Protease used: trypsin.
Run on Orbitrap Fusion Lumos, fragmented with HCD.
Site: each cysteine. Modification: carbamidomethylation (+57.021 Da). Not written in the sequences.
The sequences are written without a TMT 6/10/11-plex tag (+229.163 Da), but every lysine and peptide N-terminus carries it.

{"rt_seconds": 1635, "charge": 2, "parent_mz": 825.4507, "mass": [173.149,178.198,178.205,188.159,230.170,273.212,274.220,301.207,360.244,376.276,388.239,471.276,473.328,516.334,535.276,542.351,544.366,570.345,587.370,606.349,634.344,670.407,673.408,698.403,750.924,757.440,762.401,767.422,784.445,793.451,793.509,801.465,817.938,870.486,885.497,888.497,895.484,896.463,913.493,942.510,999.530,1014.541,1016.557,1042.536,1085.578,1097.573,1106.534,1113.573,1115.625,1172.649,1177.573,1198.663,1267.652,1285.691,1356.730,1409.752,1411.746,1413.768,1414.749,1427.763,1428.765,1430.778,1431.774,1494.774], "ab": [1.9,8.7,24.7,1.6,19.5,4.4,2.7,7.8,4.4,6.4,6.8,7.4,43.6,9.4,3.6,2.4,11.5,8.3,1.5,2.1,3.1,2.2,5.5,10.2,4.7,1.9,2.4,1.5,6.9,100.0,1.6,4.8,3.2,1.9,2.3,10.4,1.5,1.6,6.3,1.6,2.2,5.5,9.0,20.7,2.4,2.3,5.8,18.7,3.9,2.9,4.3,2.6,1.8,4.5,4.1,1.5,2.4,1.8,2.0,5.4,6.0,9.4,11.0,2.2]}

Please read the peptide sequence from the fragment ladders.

Precursor neutral mass is 1648.887 Da (m/z 825.4507, charge state 2+).

From the C-terminus, the y series, with water plus one proton (19.018) as its origin:
y1 376.276: +357.258 = K(+229.16)
y2 473.328: +97.052 = P
y3 544.366: +71.038 = A
y4 673.408: +129.042 = E
y5 801.465: +128.057 = Q
y6 888.497: +87.032 = S
y7 1016.557: +128.060 = Q
y8 1115.625: +99.068 = V
MH+ minus the last y ion: 534.27 = residues not identified by this step

b series, N-terminal residue first, counted from a proton (1.007):
b1 301.207: +300.200 = A with the terminal +229.16
b2 388.239: +87.032 = S
b3 535.276: +147.037 = M(+15.99)
b4 634.344: +99.068 = V
b5 762.401: +128.057 = Q
b 1106.534: +344.133 = residues not identified by this step
b 1177.573: +71.039 = A
Final b -> MH+ less water: 454.31 = a mass that would fit K(+229.16) + P

The match is the peptide ASM(ox)VQSQEAPK. Its calculated mass is 1648.886 Da.

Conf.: 99%
Labelled peaks: {"376.276": "y(1)+", "473.328": "y(2)+", "544.366": "y(3)+", "673.408": "y(4)+", "801.465": "y(5)+", "888.497": "y(6)+", "1016.557": "y(7)+", "1115.625": "y(8)+", "301.207": "b(1)+", "388.239": "b(2)+", "535.276": "b(3)+", "634.344": "b(4)+", "762.401": "b(5)+", "1106.534": "b(8)+", "1177.573": "b(9)+", "784.445": "y(5)-NH3+", "870.486": "y(6)-H2O+", "999.530": "y(7)-NH3+", "1198.663": "y(9)-CH4SO+", "1285.691": "y(10)-CH4SO+", "471.276": "b(3)-CH4SO+", "570.345": "b(4)-CH4SO+", "698.403": "b(5)-CH4SO+", "913.493": "b(7)-CH4SO+", "1042.536": "b(8)-CH4SO+", "1113.573": "b(9)-CH4SO+", "273.212": "a(1)+", "360.244": "a(2)+", "606.349": "a(4)+", "793.451": "precursor-CH4SO++", "230.170": "tag ion"}